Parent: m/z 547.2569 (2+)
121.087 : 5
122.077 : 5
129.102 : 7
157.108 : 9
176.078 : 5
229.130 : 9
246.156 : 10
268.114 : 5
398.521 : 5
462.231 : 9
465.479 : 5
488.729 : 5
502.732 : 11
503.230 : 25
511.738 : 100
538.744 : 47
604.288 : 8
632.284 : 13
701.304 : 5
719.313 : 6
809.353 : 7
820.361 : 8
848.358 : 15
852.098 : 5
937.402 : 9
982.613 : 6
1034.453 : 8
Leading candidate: RQSMESERA [99%]
Modifications: none; Formula: C41H72N16O17S; Monoisotopic mass: 1092.4982 Da; Precursor error: +1.0 ppm; Explained intensity: 44%; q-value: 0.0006; Precursor neutral mass: 1092.499 Da; Specificity: one end was not made by the enzyme
Annotation: 229.130 = y2-NH3 | 246.156 = y2 | 462.231 = y4 | 502.732 = b8^2 | 538.744 = parent-NH3^2 | 604.288 = a5 | 632.284 = b5 | 701.304 = b6-H2O | 719.313 = b6 | 809.353 = y7 | 820.361 = a7 | 848.358 = b7 | 937.402 = y8

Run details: The peptides result from digestion with Asp-N. Precursors were fragmented using HCD; instrument: Orbitrap Exploris 480.